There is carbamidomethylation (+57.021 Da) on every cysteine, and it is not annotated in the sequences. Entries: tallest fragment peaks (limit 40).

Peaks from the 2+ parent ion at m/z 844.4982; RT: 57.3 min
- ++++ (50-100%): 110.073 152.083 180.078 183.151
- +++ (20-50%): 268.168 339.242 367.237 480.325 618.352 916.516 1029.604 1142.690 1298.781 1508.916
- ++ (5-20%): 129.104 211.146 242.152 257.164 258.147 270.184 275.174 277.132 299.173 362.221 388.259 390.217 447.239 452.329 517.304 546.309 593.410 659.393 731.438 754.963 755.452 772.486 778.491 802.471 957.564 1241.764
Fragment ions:
110.073,immonium H
129.104,y1-H2O
152.083,a1
180.078,b1
183.151,int. PI-CO
211.146,int. PI
242.152,int. LQ
257.164,y2-H2O
258.147,y2-NH3
268.168,int. PIG
270.184,int. IGV
275.174,y2
277.132,b2
299.173,int. LNA
362.221,a3
367.237,int. PIGV
388.259,y3
390.217,b3
447.239,b4
480.325,int. PIGVL
517.304,y4
546.309,b5
593.410,int. PIGVLL
618.352,y5
659.393,b6
731.438,y6
754.963,y14(2+)
772.486,b7
802.471,y7
916.516,y8
957.564,b9
1029.604,y9
1142.690,y10
1241.764,y11
1298.781,y12
1508.916,y14
Sequence: (+42.01)-HPIGVLLNAITELQK (99%)
PTMs: acetylation on the N-terminus
Molecular formula: C77H130N20O22
Monoisotopic mass: 1686.9669 Da
Bond coverage: 13 of 14
Protein match: Protein MEMO1 (MEMO1, Q9Y316)
Position in protein: 247-261
Taxon: Homo sapiens

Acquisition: The sample is from Homo sapiens. Proteins were cut into peptides with trypsin. Peptide fragmentation: HCD.